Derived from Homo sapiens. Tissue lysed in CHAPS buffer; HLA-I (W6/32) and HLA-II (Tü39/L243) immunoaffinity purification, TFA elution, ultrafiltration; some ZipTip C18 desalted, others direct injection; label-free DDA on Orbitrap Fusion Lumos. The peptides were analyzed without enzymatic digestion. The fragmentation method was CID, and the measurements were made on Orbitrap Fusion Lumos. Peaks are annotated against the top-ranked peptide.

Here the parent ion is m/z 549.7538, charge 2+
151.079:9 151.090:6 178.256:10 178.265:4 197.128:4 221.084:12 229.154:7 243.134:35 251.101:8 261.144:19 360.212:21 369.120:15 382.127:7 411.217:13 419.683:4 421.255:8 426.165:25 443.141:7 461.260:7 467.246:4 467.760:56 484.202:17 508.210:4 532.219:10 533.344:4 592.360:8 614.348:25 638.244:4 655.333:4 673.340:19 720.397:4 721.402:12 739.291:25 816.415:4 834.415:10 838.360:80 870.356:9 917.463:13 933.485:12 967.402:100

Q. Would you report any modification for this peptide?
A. No, there is none to report.

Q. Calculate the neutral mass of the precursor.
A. By the relation M = (m/z − 1.00728) × 2, M is 1097.493 Da.

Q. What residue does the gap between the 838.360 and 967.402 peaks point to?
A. The gap comes to 129.042. The residue that fits is glutamate (E), residue mass 129.043.

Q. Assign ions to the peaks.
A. 261.144 is y2 +EL, 360.212 is y3 +V, 461.260 is y4 +T, 673.340 is y6 +PD, 426.165 is b3 +FYD, 638.244 is b5 +PD, 739.291 is b6 +T, 838.360 is b7 +V, 967.402 is b8 +E, 243.134 is y2-H2O, 655.333 is y6-H2O

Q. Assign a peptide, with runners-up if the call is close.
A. FYDPDTVEL (prob. 99%)

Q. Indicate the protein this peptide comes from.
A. Protein C-mannosyl-transferase DPY19L3 (DPY19L3, Q6ZPD9), residues 553 to 561 (shared; other genes: 1).

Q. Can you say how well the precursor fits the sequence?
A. Calc. m/z 549.7531, error +1.2 ppm.